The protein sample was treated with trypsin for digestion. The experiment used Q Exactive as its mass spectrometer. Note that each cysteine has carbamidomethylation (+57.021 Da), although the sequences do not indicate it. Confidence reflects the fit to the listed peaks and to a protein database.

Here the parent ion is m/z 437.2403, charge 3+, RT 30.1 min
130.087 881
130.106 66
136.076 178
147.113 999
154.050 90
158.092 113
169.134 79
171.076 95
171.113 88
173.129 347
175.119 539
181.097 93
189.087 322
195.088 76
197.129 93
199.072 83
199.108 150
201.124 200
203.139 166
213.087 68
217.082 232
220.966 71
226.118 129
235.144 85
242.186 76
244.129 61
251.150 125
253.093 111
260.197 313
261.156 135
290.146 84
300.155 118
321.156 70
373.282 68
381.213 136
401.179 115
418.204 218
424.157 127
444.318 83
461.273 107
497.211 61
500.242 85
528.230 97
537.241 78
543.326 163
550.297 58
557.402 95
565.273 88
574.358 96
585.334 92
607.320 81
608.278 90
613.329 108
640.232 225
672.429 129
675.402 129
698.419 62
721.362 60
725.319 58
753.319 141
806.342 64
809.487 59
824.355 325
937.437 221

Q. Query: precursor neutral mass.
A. Applying (m/z − 1.00728) × 3 yields 1308.699 Da.

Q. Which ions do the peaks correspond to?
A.
ion	m/z
y1 +K	147.113
y2 +I	260.197
y3 +L	373.282
y4 +A	444.318
y5 +I	557.402
y6 +D	672.429
y7 +H	809.487
b2 +IS	201.124
b7	753.319
b9 +IA	937.437
y1-NH3	130.087
y2-H2O	242.186
a2	173.129
a7	725.319
internal DIA	300.155
internal NGHD	424.157

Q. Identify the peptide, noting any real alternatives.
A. ISENGHDIALIK, high

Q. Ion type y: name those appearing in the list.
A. y1, y2, y3, y4, y5, y6 and y7.

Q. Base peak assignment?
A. Ion y1 is the peak at m/z 147.113: the last residue (K), charge 1+.